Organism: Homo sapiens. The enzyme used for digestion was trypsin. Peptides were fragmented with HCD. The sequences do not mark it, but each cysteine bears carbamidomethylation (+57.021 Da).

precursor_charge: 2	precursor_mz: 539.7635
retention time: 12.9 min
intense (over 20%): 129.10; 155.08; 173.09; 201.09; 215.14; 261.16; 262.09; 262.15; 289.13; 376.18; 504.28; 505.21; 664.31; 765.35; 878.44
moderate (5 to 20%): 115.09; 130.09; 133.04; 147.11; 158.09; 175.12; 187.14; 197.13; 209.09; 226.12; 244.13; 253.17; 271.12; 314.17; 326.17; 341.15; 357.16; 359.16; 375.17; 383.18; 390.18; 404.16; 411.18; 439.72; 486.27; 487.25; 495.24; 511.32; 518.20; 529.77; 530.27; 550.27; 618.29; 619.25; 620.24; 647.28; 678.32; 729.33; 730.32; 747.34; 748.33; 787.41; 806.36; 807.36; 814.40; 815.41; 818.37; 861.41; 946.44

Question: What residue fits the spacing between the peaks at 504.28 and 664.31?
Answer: Subtraction gives 160.03, which matches the residue mass of cysteine (C) with carbamidomethylation (160.03).

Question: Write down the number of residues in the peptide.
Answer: 9 residues long.

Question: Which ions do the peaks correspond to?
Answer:
ion	m/z
y1-18	129.10
y1-17	130.09
C(cam) immonium	133.04
y1	147.11
a2	173.09
internal IT-28	187.14
internal IT-18	197.13
b2	201.09
internal IT	215.14
y2-17	244.13
y2	261.16
internal TC	262.09
internal CK	289.13
b3	314.17
internal ITC-18	357.16
y3-17	359.16
internal ITC	375.17
y3	376.18
y6^2+	383.18
internal TCK	390.18
internal CKD	404.16
y7^2+	439.72
y4-18	486.27
y4-17	487.25
y8-18^2+	495.24
y4	504.28
internal TCKD	505.21
internal CKDN	518.20
y5-17	647.28
y5	664.31
y6-18	747.34
y6-17	748.33
y6	765.35
b7	818.37
y7-17	861.41
y7	878.44

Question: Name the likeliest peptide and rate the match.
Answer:
1. AEITCKDNK | near certain

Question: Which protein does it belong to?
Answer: Filamin-C (FLNC, Q14315), residues 1902 to 1910.